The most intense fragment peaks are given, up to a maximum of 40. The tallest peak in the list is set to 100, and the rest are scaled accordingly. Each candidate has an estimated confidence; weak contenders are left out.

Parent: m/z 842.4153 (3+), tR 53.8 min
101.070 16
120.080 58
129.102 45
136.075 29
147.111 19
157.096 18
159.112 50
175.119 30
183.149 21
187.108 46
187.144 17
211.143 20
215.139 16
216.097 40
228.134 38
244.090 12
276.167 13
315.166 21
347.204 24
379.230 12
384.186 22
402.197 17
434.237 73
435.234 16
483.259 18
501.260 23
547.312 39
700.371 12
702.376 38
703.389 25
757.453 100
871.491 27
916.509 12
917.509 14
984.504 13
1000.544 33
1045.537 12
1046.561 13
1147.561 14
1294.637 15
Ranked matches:
1. SVSQVLNLM[Oxidation]DQFM[Oxidation]ENPLLSATR: very high, 99%
Error: -2.4 ppm
Bonds covered: 13 of 21
From protein: 23.6 kDa heat shock protein, mitochondrial (HSP23.6, Q96331)
Protein positions: 77-98
Precursor neutral mass: 2524.224 Da
What each peak is:
101.070 16 Imm-Q
120.080 58 Imm-F
129.102 45 ?
136.075 29 ?
147.111 19 ?
157.096 18 ?
159.112 50 a2
175.119 30 y1
183.149 21 internal PL-CO
187.108 46 b2
187.144 17 ?
211.143 20 internal PL
215.139 16 ?
216.097 40 internal SQ
228.134 38 internal QV
244.090 12 internal DQ
276.167 13 y2
315.166 21 internal VSQ
347.204 24 y3
379.230 12 y7++
384.186 22 b4-H2O
402.197 17 b4
434.237 73 y4
435.234 16 ?
483.259 18 b5-H2O
501.260 23 b5
547.312 39 y5
700.371 12 ?
702.376 38 ?
703.389 25 ?
757.453 100 y7
871.491 27 y8
916.509 12 ?
917.509 14 ?
984.504 13 ?
1000.544 33 y9
1045.537 12 ?
1046.561 13 ?
1147.561 14 y10
1294.637 15 y11

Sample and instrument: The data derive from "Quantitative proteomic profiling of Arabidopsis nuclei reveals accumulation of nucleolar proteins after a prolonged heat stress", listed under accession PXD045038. Biological source: Arabidopsis thaliana. Recorded for this sample: strain: Col-0; material: seedling nuclei; time: 15-day-old seedlings; medium: MS medium with 1% sucrose; extract: nuclear protein extract. Cleaved with trypsin. The measurements were made on Q Exactive Plus.